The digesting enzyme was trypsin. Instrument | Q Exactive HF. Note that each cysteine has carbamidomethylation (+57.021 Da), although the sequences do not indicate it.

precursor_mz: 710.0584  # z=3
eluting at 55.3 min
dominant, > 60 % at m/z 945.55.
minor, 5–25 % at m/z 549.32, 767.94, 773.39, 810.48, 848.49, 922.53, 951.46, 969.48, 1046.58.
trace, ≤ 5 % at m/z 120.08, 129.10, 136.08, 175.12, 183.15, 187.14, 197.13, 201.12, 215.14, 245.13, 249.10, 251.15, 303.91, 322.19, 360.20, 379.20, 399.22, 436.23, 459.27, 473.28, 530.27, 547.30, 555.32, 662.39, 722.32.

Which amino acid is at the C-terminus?
Arginine (R)

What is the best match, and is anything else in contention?
1. QHLSVFEAGLTPSVLLNFR - firm

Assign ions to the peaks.
120.08 (Imm-F); 175.12 (y1); 187.14 (internal LT-CO); 197.13 (internal LT-H2O); 201.12 (internal LS); 215.14 (internal LT); 249.10 (b2-NH3); 251.15 (internal HL); 322.19 (y2); 379.20 (b3); 399.22 (internal LTPS); 436.23 (y3); 473.28 (y8++); 547.30 (b5-H2O); 549.32 (y4); 662.39 (y5); 848.49 (y7); 945.55 (y8); 951.46 (b9-H2O); 969.48 (b9); 1046.58 (y9)

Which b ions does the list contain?
b3 and b9.